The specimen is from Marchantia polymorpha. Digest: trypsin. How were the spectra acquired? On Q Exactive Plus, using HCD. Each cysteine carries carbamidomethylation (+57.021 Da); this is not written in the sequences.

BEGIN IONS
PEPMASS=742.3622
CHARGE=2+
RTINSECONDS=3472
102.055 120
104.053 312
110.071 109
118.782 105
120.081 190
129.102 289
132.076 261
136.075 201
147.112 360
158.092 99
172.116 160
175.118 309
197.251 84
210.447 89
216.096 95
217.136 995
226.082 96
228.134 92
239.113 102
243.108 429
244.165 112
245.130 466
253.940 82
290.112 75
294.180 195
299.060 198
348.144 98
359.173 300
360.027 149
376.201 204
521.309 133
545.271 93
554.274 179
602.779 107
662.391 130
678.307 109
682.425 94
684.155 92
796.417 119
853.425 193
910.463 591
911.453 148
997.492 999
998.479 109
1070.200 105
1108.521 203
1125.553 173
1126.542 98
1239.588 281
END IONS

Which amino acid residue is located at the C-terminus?
K, lysine.

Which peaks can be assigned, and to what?
immonium M	104.053
immonium F	120.081
y1-H2O	129.102
y1	147.112
int. QS	216.096
a2	217.136
int. LN	228.134
int. NQ	243.108
b2	245.130
y2	294.180
b3	359.173
y4	521.309
y11-H2O²⁺	554.274
y7	796.417
y9	910.463
y10	997.492
y11-NH3	1108.521
y11	1125.553
y12	1239.588

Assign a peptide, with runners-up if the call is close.
  MLNQSGGSSTNLFK	0.99

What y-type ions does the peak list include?
y1, y2, y4, y7, y9, y10, y11 and y12.

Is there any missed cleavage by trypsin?
There are none.

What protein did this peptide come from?
Vesicle-fusing ATPase (Mp_6g00330, A0AAF6BM07), residues 223 to 236; number of other genes with the same peptide: 1.

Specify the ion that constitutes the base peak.
m/z 997.492: y10, the last 10 residues (SGGSSTNLFK), charge 1+.